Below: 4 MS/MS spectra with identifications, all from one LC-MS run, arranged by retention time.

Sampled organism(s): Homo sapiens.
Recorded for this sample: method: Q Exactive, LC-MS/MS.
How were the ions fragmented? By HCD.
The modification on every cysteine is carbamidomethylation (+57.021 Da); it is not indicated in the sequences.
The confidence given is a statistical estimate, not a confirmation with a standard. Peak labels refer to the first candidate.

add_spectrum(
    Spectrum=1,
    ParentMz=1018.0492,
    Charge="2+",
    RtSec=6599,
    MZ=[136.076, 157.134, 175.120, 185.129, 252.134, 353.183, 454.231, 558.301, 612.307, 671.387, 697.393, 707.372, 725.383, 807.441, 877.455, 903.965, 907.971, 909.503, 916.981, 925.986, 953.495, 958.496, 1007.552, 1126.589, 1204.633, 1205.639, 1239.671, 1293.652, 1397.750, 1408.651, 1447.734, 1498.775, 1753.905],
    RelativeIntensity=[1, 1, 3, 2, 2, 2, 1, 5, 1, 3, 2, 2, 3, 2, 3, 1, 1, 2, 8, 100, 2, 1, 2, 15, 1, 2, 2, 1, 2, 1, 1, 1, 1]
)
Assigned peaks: 175.120 y1 | 558.301 y5 | 671.387 y6 | 958.496 y9 | 1126.589 y11 | 1239.671 y12 | 1397.750 y14 | 1498.775 y15 | 1753.905 y18 | 877.455 y18²⁺ | 925.986 y19²⁺ | 185.129 b2 | 909.503 b10 | 916.981 y19-H2O²⁺ | 157.134 a2 | 252.134 PPG internal | 353.183 PPGT internal | 454.231 PPGTT internal
ID: ALPPGTTGTLPAASELPASQR (near certain)
Monoisotopic mass: 2034.0746 Da
Cleavages seen: 10 of 20
Taxon: Homo sapiens
Order taken from the database: A1-L2, P4-T6, G8-T9, P11-A12, A13-E15, P17-Q20

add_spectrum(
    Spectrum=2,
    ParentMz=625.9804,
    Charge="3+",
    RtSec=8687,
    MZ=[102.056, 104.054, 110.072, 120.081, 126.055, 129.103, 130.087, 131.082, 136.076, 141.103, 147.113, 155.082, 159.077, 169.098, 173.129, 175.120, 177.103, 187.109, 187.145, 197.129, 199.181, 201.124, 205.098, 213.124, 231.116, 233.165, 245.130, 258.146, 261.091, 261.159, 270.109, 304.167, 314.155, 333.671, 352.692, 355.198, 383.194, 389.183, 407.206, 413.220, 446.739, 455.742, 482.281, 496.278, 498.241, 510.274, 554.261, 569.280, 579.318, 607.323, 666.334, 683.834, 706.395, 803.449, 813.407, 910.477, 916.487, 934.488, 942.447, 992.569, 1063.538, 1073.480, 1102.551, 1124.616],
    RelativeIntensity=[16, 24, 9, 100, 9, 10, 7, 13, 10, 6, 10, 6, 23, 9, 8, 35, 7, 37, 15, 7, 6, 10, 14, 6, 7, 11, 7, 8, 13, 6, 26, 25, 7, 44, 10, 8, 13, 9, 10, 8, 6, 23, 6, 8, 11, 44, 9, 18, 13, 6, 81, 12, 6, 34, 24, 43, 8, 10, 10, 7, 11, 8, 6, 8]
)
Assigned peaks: 175.120 y1 | 498.241 y4 | 569.280 y5 | 666.334 y6 | 333.671 y6²⁺ | 813.407 y7 | 407.206 y7²⁺ | 942.447 y8 | 1073.480 y9 | 683.834 y12²⁺ | 510.274 b5 | 607.323 b6 | 803.449 b8 | 934.488 b9 | 1063.538 b10 | 205.098 y3-H2O²⁺ | 177.103 b2-H2O | 916.487 b9-H2O | 482.281 a5 | 141.103 AP-CO internal | 169.098 AP internal | 197.129 PV internal | 231.116 VM internal | 245.130 PF internal | 261.091 ME internal | 413.220 PPFA internal | 102.056 E immonium | 104.054 M immonium | 110.072 H immonium | 120.081 F immonium
ID: PPPFAPPVMEFPAAHDR (near certain)
Monoisotopic mass: 1874.9138 Da
Cleavages seen: 9 of 16
Taxon: Homo sapiens
Order taken from the database: P1-A5, P7-V8, A14-D16

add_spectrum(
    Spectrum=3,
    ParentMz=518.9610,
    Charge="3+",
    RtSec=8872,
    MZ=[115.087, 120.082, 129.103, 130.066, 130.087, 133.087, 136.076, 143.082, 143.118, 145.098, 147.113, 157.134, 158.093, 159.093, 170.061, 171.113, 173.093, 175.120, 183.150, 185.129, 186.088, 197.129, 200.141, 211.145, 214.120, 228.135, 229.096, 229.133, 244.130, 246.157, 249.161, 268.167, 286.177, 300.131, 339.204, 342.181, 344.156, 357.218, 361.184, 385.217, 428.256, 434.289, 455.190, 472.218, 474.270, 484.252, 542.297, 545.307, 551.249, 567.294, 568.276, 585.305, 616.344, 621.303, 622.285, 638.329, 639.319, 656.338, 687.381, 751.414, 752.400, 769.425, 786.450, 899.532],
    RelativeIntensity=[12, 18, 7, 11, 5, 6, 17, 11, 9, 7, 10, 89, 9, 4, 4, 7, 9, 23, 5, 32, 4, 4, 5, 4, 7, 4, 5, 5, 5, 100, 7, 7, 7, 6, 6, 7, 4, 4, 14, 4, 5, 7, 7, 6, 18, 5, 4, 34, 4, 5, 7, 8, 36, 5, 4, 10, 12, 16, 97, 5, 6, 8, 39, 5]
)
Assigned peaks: 175.120 y1 | 246.157 y2 | 361.184 y3 | 474.270 y4 | 545.307 y5 | 616.344 y6 | 687.381 y7 | 786.450 y8 | 899.532 y9 | 185.129 b2 | 286.177 b3 | 357.218 b4 | 428.256 b5 | 542.297 b6 | 656.338 b7 | 769.425 b8 | 158.093 y1-NH3 | 229.133 y2-NH3 | 344.156 y3-NH3 | 385.217 y8-NH3²⁺ | 268.167 b3-H2O | 339.204 b4-H2O | 638.329 b7-H2O | 639.319 b7-NH3 | 751.414 b8-H2O | 752.400 b8-NH3 | 157.134 a2 | 115.087 AA-CO internal | 143.082 AA internal | 143.118 VA-CO internal | 145.098 TA-CO internal | 171.113 VA internal | 173.093 TA internal | 186.088 AN internal | 200.141 NL-CO internal | 214.120 AAA internal | 228.135 NL internal | 229.096 NN internal | 244.130 TAA internal | 300.131 ANN internal | 342.181 NNL internal
ID: AITAANNLVAAAIDAR (near certain)
Monoisotopic mass: 1553.8526 Da
Cleavages seen: 14 of 15
Taxon: Homo sapiens
Order taken from the database: A1-I2

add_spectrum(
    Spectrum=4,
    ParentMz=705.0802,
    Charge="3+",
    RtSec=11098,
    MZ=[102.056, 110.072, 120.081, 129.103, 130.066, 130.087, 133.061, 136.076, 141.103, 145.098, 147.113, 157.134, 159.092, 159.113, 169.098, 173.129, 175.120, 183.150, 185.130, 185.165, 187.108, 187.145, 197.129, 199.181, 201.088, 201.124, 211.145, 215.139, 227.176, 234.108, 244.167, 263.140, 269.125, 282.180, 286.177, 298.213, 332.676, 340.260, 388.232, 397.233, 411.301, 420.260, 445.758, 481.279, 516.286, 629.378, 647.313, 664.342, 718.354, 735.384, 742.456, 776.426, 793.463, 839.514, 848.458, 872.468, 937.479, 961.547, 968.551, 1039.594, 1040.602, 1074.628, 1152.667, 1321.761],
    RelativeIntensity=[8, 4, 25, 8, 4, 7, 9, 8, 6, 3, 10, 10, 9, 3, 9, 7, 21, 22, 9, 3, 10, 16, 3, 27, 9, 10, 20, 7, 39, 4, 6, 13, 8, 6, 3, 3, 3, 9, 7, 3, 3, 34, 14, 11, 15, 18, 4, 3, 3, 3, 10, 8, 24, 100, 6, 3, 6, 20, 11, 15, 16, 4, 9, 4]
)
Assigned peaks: 175.120 y1 | 388.232 y3 | 516.286 y4 | 629.378 y5 | 742.456 y6 | 839.514 y7 | 420.260 y7²⁺ | 968.551 y8 | 1039.594 y9 | 1152.667 y10 | 227.176 b2 | 340.260 b3 | 411.301 b4 | 793.463 b9 | 961.547 b11 | 1074.628 b12 | 776.426 b9-NH3 | 199.181 a2 | 141.103 PA-CO internal | 157.134 IA-CO internal | 169.098 PA internal | 183.150 PL-CO internal | 185.130 IA internal | 201.088 AE internal | 211.145 PL internal | 269.125 PGN internal | 282.180 PAL internal | 298.213 LIA internal | 102.056 E immonium | 1040.602 y9 iso1
ID: ILIAGGPGNPALAEPLIQNVR (near certain)
Monoisotopic mass: 2112.2055 Da
Cleavages seen: 13 of 20
Taxon: Homo sapiens
Order taken from the database: G5-N9, P10-A11, N19-V20